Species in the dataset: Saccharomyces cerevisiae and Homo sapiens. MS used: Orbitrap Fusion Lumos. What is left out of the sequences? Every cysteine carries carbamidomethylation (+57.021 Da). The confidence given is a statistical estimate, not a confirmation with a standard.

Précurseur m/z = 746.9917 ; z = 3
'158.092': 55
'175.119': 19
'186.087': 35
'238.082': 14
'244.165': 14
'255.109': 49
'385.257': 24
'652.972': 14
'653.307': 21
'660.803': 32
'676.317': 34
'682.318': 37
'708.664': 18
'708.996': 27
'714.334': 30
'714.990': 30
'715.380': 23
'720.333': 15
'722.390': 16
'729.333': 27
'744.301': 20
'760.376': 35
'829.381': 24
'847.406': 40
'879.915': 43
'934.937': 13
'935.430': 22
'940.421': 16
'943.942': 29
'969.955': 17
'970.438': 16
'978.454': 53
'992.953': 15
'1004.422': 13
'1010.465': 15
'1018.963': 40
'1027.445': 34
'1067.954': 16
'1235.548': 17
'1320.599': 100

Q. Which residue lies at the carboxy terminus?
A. Residue: arginine (R).

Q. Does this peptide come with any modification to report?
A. The answer is yes: phosphorylation on S3.

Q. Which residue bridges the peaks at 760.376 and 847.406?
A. The residue mass of serine (S) is 87.032, which matches the gap of 87.030.

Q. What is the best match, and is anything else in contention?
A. NAS[Phospho]QTSLHPDNFSNCTPIR
Certainty: 95%

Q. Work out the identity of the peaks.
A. {"a2": 158.09, "y1": 175.12, "b2": 186.09, "b3-H3PO4": 255.11, "y3": 385.26, "y11++": 660.80, "precursor-H3PO4+++": 714.33, "y12-H2O++": 720.33, "y12++": 729.33, "y6": 760.38, "y7": 847.41, "y15++": 879.92, "y16-H2O++": 934.94, "y16-NH3++": 935.43, "y16++": 943.94, "y17-H3PO4++": 978.45, "y17++": 1027.45, "y11": 1320.60}

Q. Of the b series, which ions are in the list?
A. b2.